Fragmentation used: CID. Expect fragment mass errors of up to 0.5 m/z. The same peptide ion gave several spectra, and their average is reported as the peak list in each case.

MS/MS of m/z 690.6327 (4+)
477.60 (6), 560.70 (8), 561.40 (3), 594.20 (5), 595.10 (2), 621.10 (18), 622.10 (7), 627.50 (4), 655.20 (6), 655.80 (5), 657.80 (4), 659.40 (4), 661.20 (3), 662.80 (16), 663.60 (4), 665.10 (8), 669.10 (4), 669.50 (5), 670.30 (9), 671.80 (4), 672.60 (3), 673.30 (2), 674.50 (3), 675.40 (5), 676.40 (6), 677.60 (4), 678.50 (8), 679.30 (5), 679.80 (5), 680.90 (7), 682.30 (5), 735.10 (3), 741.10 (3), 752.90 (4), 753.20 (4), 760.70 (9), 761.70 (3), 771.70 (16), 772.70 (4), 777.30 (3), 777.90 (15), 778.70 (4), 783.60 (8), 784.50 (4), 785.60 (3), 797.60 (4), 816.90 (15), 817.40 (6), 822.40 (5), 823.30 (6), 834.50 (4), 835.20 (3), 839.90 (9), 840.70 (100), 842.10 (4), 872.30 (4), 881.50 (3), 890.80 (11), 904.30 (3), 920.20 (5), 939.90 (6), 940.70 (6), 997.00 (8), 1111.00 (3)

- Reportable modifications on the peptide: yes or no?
  No, nothing to report.

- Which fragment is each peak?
  621.10: y11++ or y17-H2O+++, 771.70: y14++, 816.90: y22+++ or b23-H2O+++, 890.80: y16++, 839.90: y15++, 760.70: b14++, 783.60: y21+++, 678.50: y12++, 797.60: y7

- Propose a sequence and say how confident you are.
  {"LKAVQEVLVTHGEDTADRPPVPIFK": "99%"}

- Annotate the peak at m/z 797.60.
  Peak at m/z 797.60, assigned y7: the last 7 residues (PPVPIFK), charge 1+.

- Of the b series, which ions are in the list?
  b14.